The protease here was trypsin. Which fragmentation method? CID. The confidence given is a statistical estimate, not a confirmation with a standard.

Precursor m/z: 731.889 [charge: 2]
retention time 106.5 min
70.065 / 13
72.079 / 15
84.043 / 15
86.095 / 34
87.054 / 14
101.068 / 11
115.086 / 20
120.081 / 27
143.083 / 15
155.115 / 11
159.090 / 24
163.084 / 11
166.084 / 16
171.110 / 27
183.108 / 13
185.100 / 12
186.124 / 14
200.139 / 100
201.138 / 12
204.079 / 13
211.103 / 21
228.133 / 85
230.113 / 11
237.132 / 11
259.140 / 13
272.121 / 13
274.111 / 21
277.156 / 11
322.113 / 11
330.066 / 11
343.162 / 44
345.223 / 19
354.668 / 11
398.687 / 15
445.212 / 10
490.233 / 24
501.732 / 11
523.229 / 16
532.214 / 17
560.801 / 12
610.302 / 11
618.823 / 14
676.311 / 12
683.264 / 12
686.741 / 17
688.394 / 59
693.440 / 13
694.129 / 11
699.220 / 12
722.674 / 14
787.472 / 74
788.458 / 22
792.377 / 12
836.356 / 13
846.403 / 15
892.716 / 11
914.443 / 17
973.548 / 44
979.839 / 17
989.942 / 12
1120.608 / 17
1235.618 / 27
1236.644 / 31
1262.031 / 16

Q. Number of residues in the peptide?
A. Residues: 12.

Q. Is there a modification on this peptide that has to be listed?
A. No, there is none to report.

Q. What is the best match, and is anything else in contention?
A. NLDFWVETLGLR
Match probability: 0.99

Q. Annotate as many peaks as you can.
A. 200.139 -> a2 | 228.133 -> b2 | 787.472 -> y7 | 688.394 -> y6 | 973.548 -> y8 | 343.162 -> b3 | 86.095 -> immonium L/I | 171.110 -> int(LG) | 1235.618 -> y10 | 120.081 -> immonium F | 159.090 -> immonium W | 490.233 -> b4 | 211.103 -> b2-17 | 345.223 -> y3 | 1120.608 -> y9 | 84.043 -> immonium E-18 | 72.079 -> immonium V | 87.054 -> a1 | 560.801 -> y9(2+) | 676.311 -> b5

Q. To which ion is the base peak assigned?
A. The signal at m/z 200.139 corresponds to a2, namely the first 2 residues (NL), charge 1+, minus CO.

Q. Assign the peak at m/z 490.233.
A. The signal at m/z 490.233 is annotated b4: the first 4 residues (NLDF), charge 1+.

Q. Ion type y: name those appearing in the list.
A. y3, y6, y7, y8, y9 and y10.

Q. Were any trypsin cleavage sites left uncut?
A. No missed sites.